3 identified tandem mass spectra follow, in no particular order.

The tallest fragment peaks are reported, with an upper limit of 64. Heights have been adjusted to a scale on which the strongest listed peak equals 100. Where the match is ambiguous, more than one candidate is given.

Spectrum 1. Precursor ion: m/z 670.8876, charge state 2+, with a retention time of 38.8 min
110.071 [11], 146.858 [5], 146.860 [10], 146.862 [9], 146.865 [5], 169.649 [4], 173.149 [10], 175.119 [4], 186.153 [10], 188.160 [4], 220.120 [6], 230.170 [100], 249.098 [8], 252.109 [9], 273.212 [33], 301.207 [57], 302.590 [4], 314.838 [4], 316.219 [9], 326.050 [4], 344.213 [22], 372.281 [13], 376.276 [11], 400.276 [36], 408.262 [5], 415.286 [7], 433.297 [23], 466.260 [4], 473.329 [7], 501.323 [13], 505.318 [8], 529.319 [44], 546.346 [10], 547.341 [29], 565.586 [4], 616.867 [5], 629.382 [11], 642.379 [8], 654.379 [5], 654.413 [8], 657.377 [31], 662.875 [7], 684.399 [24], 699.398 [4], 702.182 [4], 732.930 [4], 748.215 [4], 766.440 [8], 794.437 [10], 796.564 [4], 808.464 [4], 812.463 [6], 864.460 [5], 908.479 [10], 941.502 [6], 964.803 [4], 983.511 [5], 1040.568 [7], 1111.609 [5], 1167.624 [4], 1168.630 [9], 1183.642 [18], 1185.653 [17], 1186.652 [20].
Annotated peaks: 376.276 y1; 433.297 y2; 547.341 y3; 684.399 y4; 812.463 y5; 941.502 y6; 1040.568 y7; 301.207 b1; 400.276 b2; 529.319 b3; 657.377 b4; 794.437 b5; 908.479 b6; 415.286 y2-H2O; 273.212 a1; 372.281 a2; 501.323 a3; 629.382 a4; 766.440 a5; 252.109 internal HN; 110.071 Imm-H; 230.170 intact tag
Ranking: {"(tmt)-AVEQHNGK(tmt)": "secure"}
Taxon: Homo sapiens

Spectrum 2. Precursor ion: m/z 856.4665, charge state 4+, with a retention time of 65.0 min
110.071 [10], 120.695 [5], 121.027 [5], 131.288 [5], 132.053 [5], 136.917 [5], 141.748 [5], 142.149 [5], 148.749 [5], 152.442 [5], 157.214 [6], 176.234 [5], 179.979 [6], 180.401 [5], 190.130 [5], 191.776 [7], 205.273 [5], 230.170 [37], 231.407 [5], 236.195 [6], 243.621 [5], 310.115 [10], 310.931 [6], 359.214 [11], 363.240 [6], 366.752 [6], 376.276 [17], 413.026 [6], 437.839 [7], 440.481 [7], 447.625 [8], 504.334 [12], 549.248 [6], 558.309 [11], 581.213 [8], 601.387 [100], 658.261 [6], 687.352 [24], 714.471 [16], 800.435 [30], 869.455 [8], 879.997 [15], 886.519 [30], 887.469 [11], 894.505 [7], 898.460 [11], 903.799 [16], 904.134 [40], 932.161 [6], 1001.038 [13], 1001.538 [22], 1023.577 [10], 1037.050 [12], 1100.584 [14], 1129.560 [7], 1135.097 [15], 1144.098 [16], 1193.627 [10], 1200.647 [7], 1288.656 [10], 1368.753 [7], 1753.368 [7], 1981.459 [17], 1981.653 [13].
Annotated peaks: 376.276 y1; 504.334 y2; 601.387 y3; 714.471 y4; 886.519 y6; 1023.577 y7; 1368.753 y21++; 359.214 b1; 558.309 b3; 687.352 b4; 800.435 b5; 887.469 b6; 1129.560 b8; 1001.038 b14++; 1100.584 b16++; 1144.098 b17++; 1200.647 b18++; 903.799 b21+++; 869.455 b6-H2O; 1135.097 b17-H2O++; 310.115 internal HGD; 110.071 Imm-H; 230.170 intact tag; 904.134 b21+++ isotope; 1001.538 b14++ isotope
Ranking: {"(tmt)-EAQELSQNSAIK(tmt)QDAQSLHGDIPQK(tmt)": "secure"}
Taxon: Homo sapiens

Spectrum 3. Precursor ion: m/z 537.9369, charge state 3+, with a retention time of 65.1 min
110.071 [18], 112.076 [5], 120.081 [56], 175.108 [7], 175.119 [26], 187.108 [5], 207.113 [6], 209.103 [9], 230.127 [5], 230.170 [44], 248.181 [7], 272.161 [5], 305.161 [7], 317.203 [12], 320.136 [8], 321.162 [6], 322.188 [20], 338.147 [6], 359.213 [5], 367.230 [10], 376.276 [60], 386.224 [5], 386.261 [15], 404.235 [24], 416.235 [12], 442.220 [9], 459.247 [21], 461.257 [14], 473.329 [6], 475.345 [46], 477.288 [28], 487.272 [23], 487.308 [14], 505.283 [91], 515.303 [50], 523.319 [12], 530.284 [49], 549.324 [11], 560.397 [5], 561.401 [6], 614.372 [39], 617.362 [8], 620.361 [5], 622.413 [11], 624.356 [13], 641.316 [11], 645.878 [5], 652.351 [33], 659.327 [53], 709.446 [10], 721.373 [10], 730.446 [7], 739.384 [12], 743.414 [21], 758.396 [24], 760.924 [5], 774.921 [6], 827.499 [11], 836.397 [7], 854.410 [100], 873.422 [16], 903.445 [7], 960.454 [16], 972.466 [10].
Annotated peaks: 175.119 y1; 322.188 y2; 459.247 y3; 230.127 y3++; 530.284 y4; 659.327 y5; 758.396 y6; 873.422 y7; 960.454 y8; 317.203 b1; 404.235 b2; 505.283 b3; 652.351 b4; 739.384 b5; 854.410 b6; 305.161 y2-NH3; 442.220 y3-NH3; 641.316 y5-H2O; 321.162 y5-H2O++; 386.224 b2-H2O; 487.272 b3-H2O; 721.373 b5-H2O; 836.397 b6-H2O; 477.288 a3; 624.356 a4; 209.103 internal AH; 320.136 internal EAH-H2O; 338.147 internal EAH; 110.071 Imm-H; 120.081 Imm-F; 230.170 intact tag
Ranking: {"(tmt)-SSTFSDVEAHFR": "secure"}
Taxon: Homo sapiens

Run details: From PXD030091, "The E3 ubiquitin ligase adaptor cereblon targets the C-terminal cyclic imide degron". The study's record names Homo sapiens and Bos taurus. The protease here was trypsin. Spectra were acquired by HCD fragmentation; the instrument was Orbitrap Fusion Lumos.